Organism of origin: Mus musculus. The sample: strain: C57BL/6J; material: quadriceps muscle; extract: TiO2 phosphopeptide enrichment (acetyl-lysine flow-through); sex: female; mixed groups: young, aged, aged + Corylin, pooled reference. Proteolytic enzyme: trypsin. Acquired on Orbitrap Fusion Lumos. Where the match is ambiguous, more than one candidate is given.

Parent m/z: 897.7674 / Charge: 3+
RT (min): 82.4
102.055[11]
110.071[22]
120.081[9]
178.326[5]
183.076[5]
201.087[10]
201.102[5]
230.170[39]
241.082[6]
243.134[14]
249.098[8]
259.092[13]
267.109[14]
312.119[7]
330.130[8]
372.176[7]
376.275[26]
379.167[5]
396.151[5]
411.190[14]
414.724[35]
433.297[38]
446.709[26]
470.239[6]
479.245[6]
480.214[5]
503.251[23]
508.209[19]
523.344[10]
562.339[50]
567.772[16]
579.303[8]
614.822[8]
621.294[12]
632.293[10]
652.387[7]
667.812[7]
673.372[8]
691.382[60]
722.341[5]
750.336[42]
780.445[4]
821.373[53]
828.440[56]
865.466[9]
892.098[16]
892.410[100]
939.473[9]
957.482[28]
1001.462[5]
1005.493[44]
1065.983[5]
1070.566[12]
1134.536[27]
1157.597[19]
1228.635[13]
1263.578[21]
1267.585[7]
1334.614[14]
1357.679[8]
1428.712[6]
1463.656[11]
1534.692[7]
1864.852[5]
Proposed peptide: [+229.1629]-C[+45.9877]ELQ[+0.9840]AALEEAEASLEHEEGK[+229.1629]
Chance of being right: 0.50
Runners-up: [+229.1629]-C[+45.9877]EIQ[+0.9840]AALEEAEASLEHEEGK[+229.1629] (confidence 0.50)
These differ only by I and L, which have the same mass.
Marked peaks (first sequence):
376.28,y1
433.30,y2
562.34,y3
691.38,y4
828.44,y5
414.72,y5^2
957.48,y6
479.25,y6^2
1070.57,y7
1157.60,y8
579.30,y8^2
1228.64,y9
614.82,y9^2
1357.68,y10
1428.71,y11
379.17,b1
508.21,b2
621.29,b3
750.34,b4
821.37,b5
892.41,b6
1005.49,b7
1134.54,b8
1263.58,b9
1334.61,b10
1463.66,b11
1534.69,b12
673.37,y4-H2O
939.47,y6-H2O
470.24,y6-H2O^2
480.21,a2
722.34,a4
892.10,p-NH3^3
201.09,internal-Q[+0.9840]A
241.08,internal-EE-H2O
243.13,internal-EL
249.10,internal-EH-H2O
259.09,internal-EE
267.11,internal-EH
312.12,internal-EEA-H2O
330.13,internal-EEA
372.18,internal-ELQ[+0.9840]
396.15,internal-EHE
102.06,immonium E
110.07,immonium H
230.17,tag ion